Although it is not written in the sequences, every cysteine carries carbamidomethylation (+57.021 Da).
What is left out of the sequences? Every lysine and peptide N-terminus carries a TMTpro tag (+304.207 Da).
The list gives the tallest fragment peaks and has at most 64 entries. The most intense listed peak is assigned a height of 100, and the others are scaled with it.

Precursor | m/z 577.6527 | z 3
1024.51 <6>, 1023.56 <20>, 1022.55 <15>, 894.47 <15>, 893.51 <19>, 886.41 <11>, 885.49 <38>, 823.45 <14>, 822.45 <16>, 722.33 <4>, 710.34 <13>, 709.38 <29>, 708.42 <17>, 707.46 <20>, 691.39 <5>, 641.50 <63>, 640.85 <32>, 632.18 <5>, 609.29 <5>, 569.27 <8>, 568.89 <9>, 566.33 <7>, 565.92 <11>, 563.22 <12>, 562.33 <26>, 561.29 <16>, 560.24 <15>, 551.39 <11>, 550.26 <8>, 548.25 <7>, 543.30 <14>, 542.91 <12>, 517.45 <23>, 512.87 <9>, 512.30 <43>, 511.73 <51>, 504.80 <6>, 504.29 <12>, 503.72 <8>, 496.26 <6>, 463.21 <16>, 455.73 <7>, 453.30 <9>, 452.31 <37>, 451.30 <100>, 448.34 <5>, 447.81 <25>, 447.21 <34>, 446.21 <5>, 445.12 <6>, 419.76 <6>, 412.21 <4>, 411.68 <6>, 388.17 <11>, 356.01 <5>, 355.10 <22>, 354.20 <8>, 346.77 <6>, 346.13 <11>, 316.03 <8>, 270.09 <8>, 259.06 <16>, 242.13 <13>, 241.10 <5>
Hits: {"FVGVDAEEEK": 0.99}
PTMs: only the fixed ones
Error: -1.2 ppm
Protein's organism: Streptomyces formicae
Annotated peaks:
mz,ion
451.30,y1
709.38,y3
419.76,y4 2+
455.73,y5 2+
551.39,b2
707.46,b4
822.45,b5
411.68,b5 2+
893.51,b6
447.21,b6 2+
1022.55,b7
511.73,b7 2+
691.39,y3-H2O
562.33,y7 2+ or y2-H2O
710.34,y3 13C

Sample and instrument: The origin of the sample is Streptomyces formicae. The sample: material: whole-cell biomass; medium: SFM agar; time: 5 days growth. The protease here was trypsin. The fragmentation method was CID, and the measurements were made on Orbitrap Eclipse. Fragment masses are of low resolution, good to about 0.5 m/z.